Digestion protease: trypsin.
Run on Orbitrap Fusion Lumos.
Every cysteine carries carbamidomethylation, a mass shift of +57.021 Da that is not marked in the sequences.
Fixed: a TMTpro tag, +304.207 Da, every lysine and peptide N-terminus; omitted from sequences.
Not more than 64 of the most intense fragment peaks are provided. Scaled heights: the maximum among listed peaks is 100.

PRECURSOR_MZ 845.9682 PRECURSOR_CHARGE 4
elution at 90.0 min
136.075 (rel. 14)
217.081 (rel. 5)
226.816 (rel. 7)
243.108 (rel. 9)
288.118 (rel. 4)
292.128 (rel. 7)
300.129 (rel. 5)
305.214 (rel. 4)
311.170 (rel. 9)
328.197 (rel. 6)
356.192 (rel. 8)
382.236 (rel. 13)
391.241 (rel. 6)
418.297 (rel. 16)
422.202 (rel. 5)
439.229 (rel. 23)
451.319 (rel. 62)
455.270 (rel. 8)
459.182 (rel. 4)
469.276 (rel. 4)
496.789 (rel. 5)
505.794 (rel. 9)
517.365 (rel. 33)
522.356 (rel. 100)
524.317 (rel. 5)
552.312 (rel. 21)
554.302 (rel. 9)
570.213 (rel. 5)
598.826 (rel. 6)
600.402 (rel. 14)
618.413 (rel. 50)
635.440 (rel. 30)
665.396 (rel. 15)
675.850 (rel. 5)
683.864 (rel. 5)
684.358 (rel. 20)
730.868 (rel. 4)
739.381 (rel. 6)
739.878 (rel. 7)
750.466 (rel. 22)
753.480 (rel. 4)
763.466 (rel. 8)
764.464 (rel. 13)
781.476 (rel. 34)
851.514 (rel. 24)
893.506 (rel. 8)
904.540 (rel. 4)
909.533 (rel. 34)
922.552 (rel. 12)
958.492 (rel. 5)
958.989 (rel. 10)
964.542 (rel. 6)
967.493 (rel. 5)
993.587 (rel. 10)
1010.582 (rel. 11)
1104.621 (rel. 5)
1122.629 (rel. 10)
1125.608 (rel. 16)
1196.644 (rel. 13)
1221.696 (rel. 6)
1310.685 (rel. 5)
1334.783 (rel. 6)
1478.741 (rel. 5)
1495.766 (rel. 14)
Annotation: 451.319: y1 +K; 522.356: y2 +A; 635.440: y3 +I; 750.466: y4 +D; 851.514: y5 +T; 922.552: y6 +A; 993.587: y7 +A; 1122.629: y8 +E; 1221.696: y9 +V; 1334.783: y10 +L; 418.297: b1 +L; 517.365: b2 +V; 618.413: b3 +T; 781.476: b4 +Y; 909.533: b5 +Q; 1010.582: b6 +T; 1125.608: b7 +D; 1196.644: b8 +A; 1310.685: b9 +N; 1495.766: b11 +GQ; 904.540: y6-H2O; 1104.621: y8-H2O; 600.402: b3-H2O; 763.466: b4-H2O; 1478.741: b11-NH3; 753.480: a4; 217.081: internal-TD; 243.108: internal-NQ; 288.118: internal-TDA; 292.128: internal-YQ; 300.129: internal-NGQ; 311.170: internal-PVN; 356.192: internal-NQI; 439.229: internal-QPVN; 469.276: internal-NQIL; 552.312: internal-PVNQI; 665.396: internal-PVNQIL; 136.075: Y immonium; 305.214: whole tag
Candidate: LVTYQTDANGQPVNQILVEAATDIAK
Estimated confidence: confident
PTMs: only the fixed ones | Precursor error: -1.4 ppm | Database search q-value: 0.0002 | Order taken from the database: G10-Q11, P12-I16